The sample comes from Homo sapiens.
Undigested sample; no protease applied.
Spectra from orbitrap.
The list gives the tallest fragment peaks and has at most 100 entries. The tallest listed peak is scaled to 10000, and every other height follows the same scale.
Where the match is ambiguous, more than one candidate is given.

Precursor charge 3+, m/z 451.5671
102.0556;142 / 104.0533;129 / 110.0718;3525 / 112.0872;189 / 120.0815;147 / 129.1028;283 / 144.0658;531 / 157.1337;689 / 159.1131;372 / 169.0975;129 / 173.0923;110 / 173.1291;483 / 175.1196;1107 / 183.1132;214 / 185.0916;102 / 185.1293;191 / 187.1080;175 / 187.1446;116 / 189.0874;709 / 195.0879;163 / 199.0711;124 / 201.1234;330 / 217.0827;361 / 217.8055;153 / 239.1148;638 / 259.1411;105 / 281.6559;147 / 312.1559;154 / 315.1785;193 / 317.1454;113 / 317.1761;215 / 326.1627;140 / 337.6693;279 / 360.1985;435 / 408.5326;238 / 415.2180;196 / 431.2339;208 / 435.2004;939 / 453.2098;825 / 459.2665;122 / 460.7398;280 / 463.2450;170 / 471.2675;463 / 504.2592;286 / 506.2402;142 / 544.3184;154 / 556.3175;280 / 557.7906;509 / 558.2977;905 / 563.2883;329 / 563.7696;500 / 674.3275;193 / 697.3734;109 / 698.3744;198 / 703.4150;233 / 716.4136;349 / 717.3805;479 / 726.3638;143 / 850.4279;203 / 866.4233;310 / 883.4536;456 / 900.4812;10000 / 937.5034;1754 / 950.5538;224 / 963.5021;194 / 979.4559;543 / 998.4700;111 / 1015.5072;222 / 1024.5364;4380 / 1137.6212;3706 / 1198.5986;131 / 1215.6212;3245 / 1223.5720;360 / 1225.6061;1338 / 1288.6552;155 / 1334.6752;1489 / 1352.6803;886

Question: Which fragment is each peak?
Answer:
y1 175.12
y5 471.27
y6 558.30
y8 900.48
y9 1015.51
y10(2+) 557.79
y11 1215.62
b2 239.11
b4 453.21
y7-NH3 697.37
y8-NH3 883.45
y9-NH3 998.47
y11-NH3 1198.60
b4-H2O 435.20
prec 1352.68
PA internal 169.10
TV-CO internal 173.13
TV-H2O internal 183.11
SP internal 185.09
TV internal 201.12
immonium H 110.07
immonium R-NH3 112.09

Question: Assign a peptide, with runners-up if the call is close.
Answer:
#1 HTVDWRSPAGAR | 0.99

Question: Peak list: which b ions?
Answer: b2 and b4.

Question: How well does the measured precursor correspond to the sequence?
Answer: The calculated value is m/z 451.5655, and the resulting error is +3.6 ppm.